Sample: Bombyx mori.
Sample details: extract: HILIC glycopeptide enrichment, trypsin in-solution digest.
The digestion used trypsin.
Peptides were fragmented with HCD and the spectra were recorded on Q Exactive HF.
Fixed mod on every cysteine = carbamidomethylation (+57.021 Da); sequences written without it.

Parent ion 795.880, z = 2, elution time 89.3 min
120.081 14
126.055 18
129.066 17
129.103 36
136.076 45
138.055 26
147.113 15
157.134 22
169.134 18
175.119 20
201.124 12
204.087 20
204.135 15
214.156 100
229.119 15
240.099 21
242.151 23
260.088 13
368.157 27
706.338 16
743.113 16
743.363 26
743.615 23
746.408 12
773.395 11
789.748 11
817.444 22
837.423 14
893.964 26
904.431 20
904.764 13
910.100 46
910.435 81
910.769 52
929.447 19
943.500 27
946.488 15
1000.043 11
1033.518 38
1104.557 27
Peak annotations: y1 175.119, a2 201.124, b2 229.119, y6 746.408, y7 817.444, y8 946.488, y9 1033.518, y10 1104.557
Best hit: LDEEASEAEITVER, probability 0.99
Mods: none | Matched intensity: 16% | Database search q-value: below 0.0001 | Neutral mass: 1589.745 Da | Stretches of unproven order: L1-D2, E9-E13